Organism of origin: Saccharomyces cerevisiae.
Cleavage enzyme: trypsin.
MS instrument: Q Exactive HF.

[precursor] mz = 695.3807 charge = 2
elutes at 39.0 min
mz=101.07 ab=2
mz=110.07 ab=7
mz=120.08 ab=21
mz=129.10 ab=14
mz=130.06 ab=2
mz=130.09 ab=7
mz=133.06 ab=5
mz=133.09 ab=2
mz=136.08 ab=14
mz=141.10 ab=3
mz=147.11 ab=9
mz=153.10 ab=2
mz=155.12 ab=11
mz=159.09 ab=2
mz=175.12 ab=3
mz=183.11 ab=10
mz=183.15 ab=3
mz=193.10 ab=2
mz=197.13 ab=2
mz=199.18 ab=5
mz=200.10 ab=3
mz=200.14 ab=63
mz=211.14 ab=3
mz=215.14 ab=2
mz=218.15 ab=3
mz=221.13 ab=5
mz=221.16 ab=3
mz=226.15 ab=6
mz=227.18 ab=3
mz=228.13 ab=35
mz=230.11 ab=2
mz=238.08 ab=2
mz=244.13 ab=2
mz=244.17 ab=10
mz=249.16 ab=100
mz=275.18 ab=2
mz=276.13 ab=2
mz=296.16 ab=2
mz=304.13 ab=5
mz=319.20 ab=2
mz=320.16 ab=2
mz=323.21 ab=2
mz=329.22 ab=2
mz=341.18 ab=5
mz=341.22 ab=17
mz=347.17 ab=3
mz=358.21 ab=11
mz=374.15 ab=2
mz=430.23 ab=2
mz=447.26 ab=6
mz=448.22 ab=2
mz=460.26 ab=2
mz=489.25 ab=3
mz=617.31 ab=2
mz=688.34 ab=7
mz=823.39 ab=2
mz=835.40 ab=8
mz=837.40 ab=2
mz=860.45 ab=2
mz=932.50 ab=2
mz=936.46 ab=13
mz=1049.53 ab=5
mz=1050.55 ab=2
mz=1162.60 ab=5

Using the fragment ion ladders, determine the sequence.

Precursor neutral mass is 1388.747 Da (m/z 695.3807, charge state 2+).

y-ion ladder, read starting at the C-terminus, from H2O plus a proton (19.018):
y1 147.11: +128.09 = K
y2 244.17: +97.06 = P
y3 358.21: +114.04 = N
y4 489.25: +131.04 = M
y5 617.31: +128.06 = Q
y6 688.34: +71.03 = A
y7 835.40: +147.06 = F
y8 936.46: +101.06 = T
y9 1049.53: +113.07 = L/I
Delta mass, final y ion to intact peptide (MH+): 340.22 = a stretch that the mass alone does not identify

From the N-terminus, the b series, with one proton (1.007) as its origin:
b2 228.13: +227.12 = perhaps A + R, or L/I + N, or Q + V (order unknown)
b3 341.22: +113.09 = L/I

So far the sequence reads <227.12>LLTFAQMNPK, with masses in place of the unread parts. Read L as L or I.

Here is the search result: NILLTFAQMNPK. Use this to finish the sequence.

227.12: NI, 227.127 by calculation
Its calculated mass is 1388.749 Da, and the precursor gives 1388.747.

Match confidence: firm, 99%
Peaks accounted for: {"200.14": "a2", "228.13": "b2", "120.08": "immonium F", "341.22": "b3", "129.10": "y1-H2O", "936.46": "y8", "358.21": "y3", "244.17": "y2", "147.11": "y1", "835.40": "y7", "688.34": "y6", "130.09": "y1-NH3", "226.15": "y2-H2O", "199.18": "IL-CO internal", "1049.53": "y9", "341.18": "y3-NH3", "200.10": "AQ internal", "489.25": "y4", "227.18": "IL internal", "347.17": "FAQ internal", "197.13": "LT-H2O internal", "101.07": "immonium Q", "374.15": "QMN internal", "215.14": "LT internal", "617.31": "y5", "448.22": "TFAQ internal", "323.21": "b3-H2O"}